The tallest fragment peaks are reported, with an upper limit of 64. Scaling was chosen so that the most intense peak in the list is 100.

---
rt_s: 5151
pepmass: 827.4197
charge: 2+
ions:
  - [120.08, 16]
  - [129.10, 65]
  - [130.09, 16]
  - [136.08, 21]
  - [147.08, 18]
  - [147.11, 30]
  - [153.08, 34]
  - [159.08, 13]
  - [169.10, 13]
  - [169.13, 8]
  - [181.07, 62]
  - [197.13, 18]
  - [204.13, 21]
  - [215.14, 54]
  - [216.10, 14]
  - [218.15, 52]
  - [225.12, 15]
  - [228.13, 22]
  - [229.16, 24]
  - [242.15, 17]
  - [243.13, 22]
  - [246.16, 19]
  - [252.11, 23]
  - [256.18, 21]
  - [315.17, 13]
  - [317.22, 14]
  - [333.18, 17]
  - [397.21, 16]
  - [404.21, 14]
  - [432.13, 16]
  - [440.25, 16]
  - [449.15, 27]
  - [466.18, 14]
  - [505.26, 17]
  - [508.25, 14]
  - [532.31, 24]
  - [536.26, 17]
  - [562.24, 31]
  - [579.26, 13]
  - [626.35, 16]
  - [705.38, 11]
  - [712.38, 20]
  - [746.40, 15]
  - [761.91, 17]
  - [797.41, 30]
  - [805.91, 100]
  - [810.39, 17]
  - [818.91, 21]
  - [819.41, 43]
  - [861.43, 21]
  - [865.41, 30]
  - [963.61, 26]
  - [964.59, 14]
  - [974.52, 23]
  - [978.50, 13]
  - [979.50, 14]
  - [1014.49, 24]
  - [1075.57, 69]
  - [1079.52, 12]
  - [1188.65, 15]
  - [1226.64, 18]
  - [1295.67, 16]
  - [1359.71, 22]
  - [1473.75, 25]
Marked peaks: y1+ = 147.11, y2+ = 218.15, y3+ = 317.22, y5+ = 532.31, y7+ = 746.40, y8+ = 861.43, y9+ = 974.52, y10+ = 1075.57, y11+ = 1188.65, y13+ = 1359.71, y14+ = 1473.75, b1+ = 181.07, b4+ = 466.18, b5+ = 579.26, y1-H2O+ = 129.10, y1-NH3+ = 130.09, b4-NH3+ = 449.15, b5-NH3+ = 562.24, a1+ = 153.08, precursor-NH3++ = 818.91, int VTN = 315.17
Assignment: (carb)-HNGNITLDDVTNVAK (prob. 90%)
Calculated monoisotopic mass: 1652.8118 Da
Share of listed intensity explained: 40%
Bond coverage: 11 of 14
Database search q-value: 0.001
Measured neutral mass: 1652.825 Da

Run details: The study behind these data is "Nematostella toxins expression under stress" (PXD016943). The biological source of the sample is Nematostella vectensis. Experimental condition: material: whole polyps (3 females pooled); strain: North Carolina population; treatment: control (20 °C, normal conditions). The digestion used trypsin. Acquisition: HCD on Q Exactive.